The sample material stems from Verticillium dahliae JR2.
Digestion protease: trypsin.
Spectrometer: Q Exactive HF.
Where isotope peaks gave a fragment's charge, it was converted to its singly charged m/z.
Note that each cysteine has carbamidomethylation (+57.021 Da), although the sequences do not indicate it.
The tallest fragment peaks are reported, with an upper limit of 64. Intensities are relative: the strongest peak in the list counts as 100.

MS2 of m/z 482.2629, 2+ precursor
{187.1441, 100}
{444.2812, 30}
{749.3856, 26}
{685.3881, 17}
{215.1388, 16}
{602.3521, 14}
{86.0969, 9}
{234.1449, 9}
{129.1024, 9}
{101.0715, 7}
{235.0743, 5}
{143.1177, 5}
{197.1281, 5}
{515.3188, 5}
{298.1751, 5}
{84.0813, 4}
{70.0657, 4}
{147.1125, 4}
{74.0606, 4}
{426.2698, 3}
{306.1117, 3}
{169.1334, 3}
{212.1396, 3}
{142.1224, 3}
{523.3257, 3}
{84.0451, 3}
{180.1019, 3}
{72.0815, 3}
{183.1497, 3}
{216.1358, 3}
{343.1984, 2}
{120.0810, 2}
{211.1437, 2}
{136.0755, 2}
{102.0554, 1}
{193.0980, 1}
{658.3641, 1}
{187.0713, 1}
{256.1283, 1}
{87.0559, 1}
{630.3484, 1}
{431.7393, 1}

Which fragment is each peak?
- 187.1441: a2
- 444.2812: y4
- 749.3856: y7
- 685.3881: y7-CH4SO
- 215.1388: b2
- 602.3521: y6
- 86.0969: imm L/I
- 234.1449: y2
- 129.1024: y1-H2O
- 235.0743: int M[Oxidation]S
- 197.1281: b2-H2O
- 515.3188: y5
- 298.1751: b3-CH4SO
- 84.0813: imm K-NH3
- 70.0657: imm P
- 147.1125: y1
- 74.0606: a1
- 426.2698: y4-H2O
- 306.1117: int M[Oxidation]SA
- 183.1497: int PL-CO
- 216.1358: y2-H2O
- 211.1437: int PL
- 256.1283: int SAP
- 431.7393: y8++

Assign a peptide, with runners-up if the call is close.
TIM[Oxidation]SAPLSK
Conf.: 0.99

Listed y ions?
y1, y2, y4, y5, y6, y7 and y8.

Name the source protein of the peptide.
KOW domain-containing protein (BJF96_g7951, A0A2J8DRD2), residues 29 to 37.

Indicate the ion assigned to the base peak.
Ion a2 is the peak at m/z 187.1441: the first 2 residues (TI), charge 1+, minus CO.

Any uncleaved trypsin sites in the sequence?
Zero.